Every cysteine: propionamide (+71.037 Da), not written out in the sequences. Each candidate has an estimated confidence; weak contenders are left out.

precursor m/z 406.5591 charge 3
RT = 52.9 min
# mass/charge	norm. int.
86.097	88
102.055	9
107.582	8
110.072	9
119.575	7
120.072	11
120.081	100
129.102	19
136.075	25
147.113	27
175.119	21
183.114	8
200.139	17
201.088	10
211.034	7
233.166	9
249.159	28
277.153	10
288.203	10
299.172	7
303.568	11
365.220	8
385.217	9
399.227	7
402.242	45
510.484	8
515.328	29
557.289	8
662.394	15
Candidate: QVAEQFLNIR (very high)
Formula: C54H88N16O16 | Explained intensity: 63% | Bonds covered: 6 of 9 | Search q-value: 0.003 | Neutral mass: 1216.655 Da
Ions assigned:
175.119  y1 +R
288.203  y2 +I
402.242  y3 +N
515.328  y4 +L
662.394  y5 +F
299.172  b3 +QVA
385.217  y3-NH3
200.139  a2
201.088  int AE
86.097  imm. L/I
102.055  imm. E
120.081  imm. F

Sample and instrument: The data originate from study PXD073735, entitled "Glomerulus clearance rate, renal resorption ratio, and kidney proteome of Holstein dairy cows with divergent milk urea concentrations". Organism: Bos taurus. Conditions of this sample: strain: German Holstein; material: kidney cortex and medulla; medium: total mixed ration, 15% crude protein. Peptides were produced with trypsin as the protease. Acquisition instrument: Q Exactive HF.